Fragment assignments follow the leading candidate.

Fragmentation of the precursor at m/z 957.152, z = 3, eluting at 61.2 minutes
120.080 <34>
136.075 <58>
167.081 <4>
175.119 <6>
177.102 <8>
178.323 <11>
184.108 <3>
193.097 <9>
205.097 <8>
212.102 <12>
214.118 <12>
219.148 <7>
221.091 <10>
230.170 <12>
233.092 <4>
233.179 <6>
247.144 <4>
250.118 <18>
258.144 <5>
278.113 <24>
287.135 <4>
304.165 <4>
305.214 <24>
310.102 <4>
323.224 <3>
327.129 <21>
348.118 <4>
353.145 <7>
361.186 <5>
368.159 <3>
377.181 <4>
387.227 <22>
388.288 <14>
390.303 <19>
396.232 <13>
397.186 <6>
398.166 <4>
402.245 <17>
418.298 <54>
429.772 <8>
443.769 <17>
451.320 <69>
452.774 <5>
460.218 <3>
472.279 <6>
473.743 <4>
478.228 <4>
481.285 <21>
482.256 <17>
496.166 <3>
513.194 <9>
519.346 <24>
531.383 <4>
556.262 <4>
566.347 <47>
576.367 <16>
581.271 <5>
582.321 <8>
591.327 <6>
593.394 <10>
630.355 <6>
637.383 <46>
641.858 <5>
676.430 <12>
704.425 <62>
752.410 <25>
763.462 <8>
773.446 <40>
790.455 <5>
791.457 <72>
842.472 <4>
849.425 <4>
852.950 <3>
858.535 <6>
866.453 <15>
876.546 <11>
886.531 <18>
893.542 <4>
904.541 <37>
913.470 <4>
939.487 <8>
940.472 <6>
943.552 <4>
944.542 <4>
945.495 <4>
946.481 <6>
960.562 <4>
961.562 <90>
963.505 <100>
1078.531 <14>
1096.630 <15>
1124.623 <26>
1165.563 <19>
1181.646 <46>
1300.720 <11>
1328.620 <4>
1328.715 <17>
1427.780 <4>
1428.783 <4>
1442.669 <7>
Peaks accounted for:
963.505,y6
961.562,b7
791.457,b5
451.320,y1
704.425,b4
136.075,imm(Y)
418.298,b1
566.347,y2
1181.646,b9
637.383,y3
773.446,b5-H2O
904.541,b6
120.080,imm(F)
1124.623,b8
752.410,y4
305.214,cleaved tag
519.346,b2
278.113,int. NY
327.129,int. DPN
390.303,a1
1165.563,y8
250.118,int. NY-CO
886.531,b6-H2O
1328.715,b10
482.256,y6++
576.367,b3
866.453,y5
1096.630,a8
1078.531,y7
212.102,int. PN
214.118,int. VN
676.430,a4
1300.720,a10
876.546,a6
221.091,int. GY
193.097,int. GY-CO
513.194,int. PNDAD
205.097,int. GF
763.462,a5
177.102,int. GF-CO
219.148,int. FV-CO
1442.669,y10
946.481,y6-NH3
258.144,int. SLG
361.186,int. FVN
1328.620,y9
849.425,y5-NH3
943.552,b7-H2O
398.166,int. PNDA
945.495,y6-H2O
377.181,int. VNY
304.165,int. GFV
473.743,y6-NH3++
287.135,int. TGQ
944.542,b7-NH3
1428.783,b11 M+1
247.144,int. FV
1427.780,b11
184.108,int. PN-CO
368.159,int. YGF
Best candidate: (+304.21)-ITGQSLGYGFVNYSDPNDADK(+304.21) (prob. 99%)
PTMs: a TMTpro tag on the N-terminus and a TMTpro tag on K21
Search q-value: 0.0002
Organism: Homo sapiens
Measured neutral mass: 2868.434 Da

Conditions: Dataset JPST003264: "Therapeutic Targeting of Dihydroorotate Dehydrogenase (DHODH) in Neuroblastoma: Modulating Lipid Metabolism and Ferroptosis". Sample origin: Homo sapiens. Digestion: trypsin. Fragment spectra were generated by HCD and measured on Orbitrap Fusion Lumos.